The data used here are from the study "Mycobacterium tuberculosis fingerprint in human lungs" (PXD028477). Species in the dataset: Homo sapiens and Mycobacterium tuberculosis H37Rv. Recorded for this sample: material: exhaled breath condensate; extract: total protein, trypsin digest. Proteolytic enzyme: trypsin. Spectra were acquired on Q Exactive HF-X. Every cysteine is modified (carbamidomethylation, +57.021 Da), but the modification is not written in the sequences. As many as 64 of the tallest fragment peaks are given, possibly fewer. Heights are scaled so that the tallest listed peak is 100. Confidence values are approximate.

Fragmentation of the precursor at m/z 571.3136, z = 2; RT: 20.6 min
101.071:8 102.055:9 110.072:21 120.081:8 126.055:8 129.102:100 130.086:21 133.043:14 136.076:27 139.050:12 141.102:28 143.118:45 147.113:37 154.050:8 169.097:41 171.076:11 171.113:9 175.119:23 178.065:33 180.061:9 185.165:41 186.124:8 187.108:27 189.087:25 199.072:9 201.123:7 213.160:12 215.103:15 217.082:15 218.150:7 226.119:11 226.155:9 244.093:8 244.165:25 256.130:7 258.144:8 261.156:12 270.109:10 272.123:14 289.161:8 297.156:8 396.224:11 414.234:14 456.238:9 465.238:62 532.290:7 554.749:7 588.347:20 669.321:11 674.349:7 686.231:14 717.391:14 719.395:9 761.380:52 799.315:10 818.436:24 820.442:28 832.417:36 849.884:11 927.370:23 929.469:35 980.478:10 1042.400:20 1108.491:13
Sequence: LVPASAENVNK, high
Modified residues: none | Molecular formula: C49H84N14O17 | Mass error: -1.1 ppm | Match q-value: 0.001 | Taxon: Homo sapiens | Measured neutral mass: 1140.613 Da
Annotation:
147.113  y1+
261.156  y2+
674.349  y6+
761.380  y7+
832.417  y8+
929.469  y9+
465.238  y9++
213.160  b2+
129.102  y1-H2O+
130.086  y1-NH3+
456.238  y9-H2O++
185.165  a2+
256.130  internal PAS
102.055  imm. E